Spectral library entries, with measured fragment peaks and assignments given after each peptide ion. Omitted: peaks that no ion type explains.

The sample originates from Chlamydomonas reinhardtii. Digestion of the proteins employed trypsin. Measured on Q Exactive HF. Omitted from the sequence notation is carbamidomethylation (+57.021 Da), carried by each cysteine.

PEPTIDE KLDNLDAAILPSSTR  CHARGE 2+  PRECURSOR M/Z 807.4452
MZ:175.1190; ab:0.11; ion:y1
MZ:242.1852; ab:0.05; ion:b2
MZ:256.1650; ab:0.10; ion:int(AAI)
MZ:369.2505; ab:0.11; ion:int(AAIL)
MZ:547.2844; ab:0.35; ion:y5
MZ:660.3680; ab:0.34; ion:y6
MZ:844.4891; ab:0.49; ion:y8
MZ:915.5173; ab:1.00; ion:y9
MZ:1030.5543; ab:0.93; ion:y10
Est. probability: 99%

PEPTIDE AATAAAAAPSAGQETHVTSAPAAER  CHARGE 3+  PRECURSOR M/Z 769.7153
MZ:214.1178; ab:0.01; ion:int(AAA)
MZ:226.1187; ab:0.03; ion:b3-H2O
MZ:244.1297; ab:0.02; ion:b3
MZ:285.1562; ab:0.01; ion:int(AAAA)
MZ:297.1558; ab:0.03; ion:b4-H2O
MZ:315.1656; ab:0.02; ion:b4
MZ:368.1931; ab:0.04; ion:b5-H2O
MZ:386.2057; ab:0.03; ion:b5
MZ:439.2314; ab:0.05; ion:b6-H2O
MZ:457.2409; ab:0.03; ion:b6
MZ:510.2669; ab:0.05; ion:b7-H2O
MZ:528.2814; ab:0.02; ion:b7
MZ:543.2904; ab:0.08; ion:y5
MZ:581.3103; ab:0.01; ion:b8-H2O
MZ:599.3093; ab:0.01; ion:b8
MZ:614.3245; ab:0.04; ion:y6
MZ:701.3549; ab:0.04; ion:y7
MZ:797.3702; ab:0.02; ion:y16-H2O++
MZ:802.4034; ab:0.28; ion:y8
MZ:806.3946; ab:0.02; ion:y16++
MZ:881.9365; ab:0.03; ion:y18-NH3++
MZ:901.4772; ab:0.15; ion:y9
MZ:1038.5299; ab:0.20; ion:y10
MZ:1139.5815; ab:0.23; ion:y11
MZ:1268.6240; ab:0.13; ion:y12
MZ:1453.7019; ab:0.06; ion:y14
MZ:1524.7411; ab:0.10; ion:y15
MZ:1690.8094; ab:0.09; ion:y17-H2O
MZ:1708.8239; ab:1.00; ion:y17
MZ:1779.8632; ab:0.24; ion:y18
MZ:1850.8944; ab:0.07; ion:y19
MZ:1921.9310; ab:0.11; ion:y20
Est. probability: 99%

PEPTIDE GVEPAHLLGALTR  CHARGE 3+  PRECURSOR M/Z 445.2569
MZ:129.1022; ab:0.22; ion:a2
MZ:175.1190; ab:0.18; ion:y1
MZ:286.1407; ab:0.07; ion:b3
MZ:517.3081; ab:0.43; ion:y5
MZ:580.3293; ab:0.19; ion:b12++
MZ:630.3923; ab:1.00; ion:y6
MZ:743.4767; ab:0.98; ion:y7
MZ:880.5402; ab:0.21; ion:y8
Est. probability: 99%

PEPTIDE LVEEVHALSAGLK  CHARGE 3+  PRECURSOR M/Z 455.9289
MZ:129.1022; ab:0.15; ion:y1-H2O
MZ:130.0863; ab:0.07; ion:y1-NH3
MZ:147.1126; ab:0.12; ion:y1
MZ:185.1648; ab:0.16; ion:a2
MZ:213.1591; ab:0.06; ion:b2
MZ:358.1591; ab:0.07; ion:int(VEE)
MZ:475.2817; ab:0.12; ion:y5
MZ:577.3189; ab:0.12; ion:y11++
MZ:588.3752; ab:0.17; ion:y6
MZ:659.4100; ab:0.52; ion:y7
MZ:796.4632; ab:1.00; ion:y8
MZ:1135.6211; ab:0.37; ion:y11-H2O
Est. probability: 99%

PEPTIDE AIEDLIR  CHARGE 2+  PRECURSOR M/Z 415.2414
MZ:157.1333; ab:0.13; ion:a2
MZ:175.1194; ab:0.20; ion:y1
MZ:271.1739; ab:0.06; ion:y2-NH3
MZ:288.2013; ab:0.06; ion:y2
MZ:401.2861; ab:0.15; ion:y3
MZ:516.3163; ab:0.11; ion:y4
MZ:645.3561; ab:1.00; ion:y5
Est. probability: 90%
Other candidates: ALEDLLR 5%